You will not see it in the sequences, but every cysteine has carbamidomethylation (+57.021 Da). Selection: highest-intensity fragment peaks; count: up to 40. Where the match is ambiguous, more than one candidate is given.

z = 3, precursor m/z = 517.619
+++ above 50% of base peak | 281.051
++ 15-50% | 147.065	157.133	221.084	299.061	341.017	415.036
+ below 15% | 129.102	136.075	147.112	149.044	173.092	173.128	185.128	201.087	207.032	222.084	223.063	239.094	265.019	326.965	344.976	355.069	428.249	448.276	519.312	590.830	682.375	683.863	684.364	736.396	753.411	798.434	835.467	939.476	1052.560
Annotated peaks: {"147.11": "y1 +K", "448.28": "y4 +TSL", "519.31": "y5 +A", "682.38": "y6 +Y", "753.41": "y7 +A", "939.48": "y9 +DA", "1052.56": "y10 +I", "590.83": "y11²⁺ +K", "683.86": "y13²⁺ +AD", "185.13": "b2 +AL", "798.43": "b8", "129.10": "y1-H2O", "157.13": "a2", "428.25": "int. LADK", "136.08": "Imm-Y", "684.36": "y13²⁺ 13C"}
Candidate sequences:
- ALADKIDAAYATSLK - 99%
Calculated monoisotopic mass: 1549.8352 Da; Bond coverage: 9 of 14; Precursor neutral mass: 1549.835 Da

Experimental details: Experimental condition: material: biological traces on historical clothing; extract: SDS-PAGE single band, trypsin digest. Proteolysis: trypsin. Instrument | Orbitrap Astral.